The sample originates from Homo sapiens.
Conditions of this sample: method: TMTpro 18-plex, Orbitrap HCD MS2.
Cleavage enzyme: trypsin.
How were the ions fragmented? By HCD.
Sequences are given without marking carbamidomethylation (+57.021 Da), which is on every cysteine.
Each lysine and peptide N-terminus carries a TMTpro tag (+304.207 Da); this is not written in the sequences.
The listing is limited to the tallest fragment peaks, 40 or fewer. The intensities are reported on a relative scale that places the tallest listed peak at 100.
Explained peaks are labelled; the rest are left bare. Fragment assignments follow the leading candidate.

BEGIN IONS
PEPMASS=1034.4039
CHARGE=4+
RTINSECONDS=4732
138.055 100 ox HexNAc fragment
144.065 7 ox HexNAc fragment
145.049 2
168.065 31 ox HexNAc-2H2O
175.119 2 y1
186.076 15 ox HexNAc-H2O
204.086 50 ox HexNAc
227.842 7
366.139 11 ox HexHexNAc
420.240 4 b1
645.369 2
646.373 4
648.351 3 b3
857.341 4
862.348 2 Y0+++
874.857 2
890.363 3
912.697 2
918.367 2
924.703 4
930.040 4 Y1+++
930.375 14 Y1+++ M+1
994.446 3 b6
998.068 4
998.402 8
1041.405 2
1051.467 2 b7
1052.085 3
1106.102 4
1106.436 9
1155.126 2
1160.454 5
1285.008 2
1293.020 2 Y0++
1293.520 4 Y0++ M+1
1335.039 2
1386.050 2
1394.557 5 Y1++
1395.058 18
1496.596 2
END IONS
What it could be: {"DVECGEGHFCHDNQTCCR plus an N-glycan near 1550 Da; its composition is open": "fairly high"}
Neutral mass: 4133.586 Da